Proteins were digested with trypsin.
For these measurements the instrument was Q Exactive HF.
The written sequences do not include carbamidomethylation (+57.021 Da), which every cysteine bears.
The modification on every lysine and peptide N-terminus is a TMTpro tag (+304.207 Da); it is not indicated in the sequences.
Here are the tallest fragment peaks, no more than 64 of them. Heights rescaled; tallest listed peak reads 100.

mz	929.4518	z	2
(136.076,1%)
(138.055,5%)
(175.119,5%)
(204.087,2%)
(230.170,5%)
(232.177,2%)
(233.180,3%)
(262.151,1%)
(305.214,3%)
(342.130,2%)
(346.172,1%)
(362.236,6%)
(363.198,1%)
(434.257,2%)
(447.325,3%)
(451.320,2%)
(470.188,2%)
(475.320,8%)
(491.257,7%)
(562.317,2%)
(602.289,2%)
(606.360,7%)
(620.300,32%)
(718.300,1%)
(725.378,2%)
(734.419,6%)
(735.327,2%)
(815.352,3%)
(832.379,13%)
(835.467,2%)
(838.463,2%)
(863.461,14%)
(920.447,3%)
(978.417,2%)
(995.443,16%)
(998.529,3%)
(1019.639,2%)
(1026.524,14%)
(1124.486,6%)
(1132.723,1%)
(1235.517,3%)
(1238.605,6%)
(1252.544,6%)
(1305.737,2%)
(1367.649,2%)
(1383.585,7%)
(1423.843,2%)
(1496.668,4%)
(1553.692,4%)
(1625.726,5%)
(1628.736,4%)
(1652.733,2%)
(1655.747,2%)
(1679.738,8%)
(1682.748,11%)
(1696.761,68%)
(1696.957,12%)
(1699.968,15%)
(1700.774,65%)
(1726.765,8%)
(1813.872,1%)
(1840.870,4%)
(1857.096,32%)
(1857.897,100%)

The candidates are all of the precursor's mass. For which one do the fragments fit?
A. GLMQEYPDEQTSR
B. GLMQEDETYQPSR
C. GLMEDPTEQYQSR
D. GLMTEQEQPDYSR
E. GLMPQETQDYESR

Option A: GLMQEYPDEQTSR. The b and y ions that match come to 20 for A, 12 for B, 8 for C, 8 for D and 8 for E.

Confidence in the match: very strong, 99%
Assignments: 136.076 imm Y, 175.119 y1, 262.151 y2, 305.214 intact tag, 342.130 internal-PDE, 346.172 y3-NH3, 362.236 b1, 363.198 y3, 447.325 a2, 470.188 internal-PDEQ, 475.320 b2, 491.257 y4, 602.289 y5-H2O, 606.360 b3, 620.300 y5, 718.300 y6-NH3, 734.419 b4, 735.327 y6, 815.352 y7-NH3, 832.379 y7, 835.467 a5, 863.461 b5, 920.447 precursor-H2O²⁺, 978.417 y8-NH3, 995.443 y8, 998.529 a6, 1026.524 b6, 1124.486 y9, 1235.517 y10-NH3, 1238.605 b8, 1252.544 y10, 1367.649 b9, 1383.585 y11, 1496.668 y12, 1857.897 precursor